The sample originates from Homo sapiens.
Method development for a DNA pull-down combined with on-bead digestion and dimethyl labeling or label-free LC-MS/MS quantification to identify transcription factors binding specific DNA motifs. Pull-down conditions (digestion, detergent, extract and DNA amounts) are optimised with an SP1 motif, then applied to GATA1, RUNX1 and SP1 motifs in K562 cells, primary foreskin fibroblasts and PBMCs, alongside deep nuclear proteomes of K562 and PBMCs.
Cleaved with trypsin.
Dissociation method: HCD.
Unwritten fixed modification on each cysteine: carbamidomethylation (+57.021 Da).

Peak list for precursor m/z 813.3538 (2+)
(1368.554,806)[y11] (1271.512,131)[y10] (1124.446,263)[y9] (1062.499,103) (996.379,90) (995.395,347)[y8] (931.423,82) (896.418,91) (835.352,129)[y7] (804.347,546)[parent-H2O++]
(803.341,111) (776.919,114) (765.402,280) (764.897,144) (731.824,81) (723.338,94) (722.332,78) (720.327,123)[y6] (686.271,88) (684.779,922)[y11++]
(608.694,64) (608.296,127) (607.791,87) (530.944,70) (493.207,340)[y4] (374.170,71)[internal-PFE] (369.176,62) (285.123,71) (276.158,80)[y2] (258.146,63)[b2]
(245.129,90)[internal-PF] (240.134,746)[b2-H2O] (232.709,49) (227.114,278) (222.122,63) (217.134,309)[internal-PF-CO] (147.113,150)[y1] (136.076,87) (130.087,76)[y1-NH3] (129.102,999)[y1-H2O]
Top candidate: EKPFECDVQGCEK (confidence 99%)
Molecular formula: C67H104N18O25S2
Theoretical neutral mass: 1624.6861 Da
Mass error: +4.2 ppm
Backbone bonds with an ion: 9 of 12
Protein's organism: Homo sapiens
Order taken from the database: E1-K2, V8-Q9, G10-C11